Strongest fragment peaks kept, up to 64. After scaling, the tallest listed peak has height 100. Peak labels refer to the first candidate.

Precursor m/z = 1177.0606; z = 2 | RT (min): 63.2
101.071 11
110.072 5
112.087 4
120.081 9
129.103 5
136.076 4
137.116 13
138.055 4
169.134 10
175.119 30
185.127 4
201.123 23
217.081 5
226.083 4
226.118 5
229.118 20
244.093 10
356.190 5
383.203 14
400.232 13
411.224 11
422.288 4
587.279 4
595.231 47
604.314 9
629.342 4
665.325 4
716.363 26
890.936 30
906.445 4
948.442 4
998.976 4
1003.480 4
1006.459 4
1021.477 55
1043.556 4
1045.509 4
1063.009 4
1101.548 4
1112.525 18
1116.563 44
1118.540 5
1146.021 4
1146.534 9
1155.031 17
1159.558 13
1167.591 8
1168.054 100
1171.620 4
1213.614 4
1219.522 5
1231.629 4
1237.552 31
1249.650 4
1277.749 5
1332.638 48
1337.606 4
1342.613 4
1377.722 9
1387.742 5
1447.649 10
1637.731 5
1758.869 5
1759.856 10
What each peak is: y1 +R (175.119) | y3 +PQ (400.232) | y5 +TQ (629.342) | y6 +S (716.363) | y10 (1116.563) | y12 +TD (1332.638) | y13 +D (1447.649) | y16 +LVV (1758.869) | y17++ +D[Cation:Na] (948.442) | y18++ +T (998.976) | y20++ +NL (1112.525) | b2 +EN (244.093) | b5 +LTD[Cation:Na] (595.231) | b8 +LVV (906.445) | b9 +D (1021.477) | b11 +TD (1237.552) | b15 (1637.731) | y3-NH3 (383.203) | b2-H2O (226.083) | b9-H2O (1003.480) | b11-H2O (1219.522) | precursor-H2O++ (1168.054) | int(DT) (217.081) | int(QP) (226.118) | imm(Q) (101.071) | imm(R-NH3) (112.087)
Suggested sequence: ENLTDLVVDTDTLGESTQPQR, carrying a sodium ion in place of a proton (+21.982 Da) at an undetermined site
P(correct): 90%
Competing matches: -
Taxon: Homo sapiens

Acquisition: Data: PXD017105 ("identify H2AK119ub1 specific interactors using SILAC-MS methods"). In terms of species, the sample is from Homo sapiens. The study seeks nuclear proteins that bind specifically to nucleosomes carrying H2A lysine 119 monoubiquitination. Immobilised unmodified H2A or H2AK119ub1 mononucleosomes were incubated with SILAC light or heavy 293T nuclear extracts, and the pull-downs were combined and analysed in forward and label-swapped reverse experiments, each in duplicate. Recorded for this sample: strain: HEK293T; material: nuclear extract pull-down; extract: mononucleosome pull-down, in-gel digest; bait: H2AK119ub1 mononucleosome and unmodified H2A mononucleosome mixed. The proteins had been digested by trypsin. These are HCD spectra acquired on Q Exactive.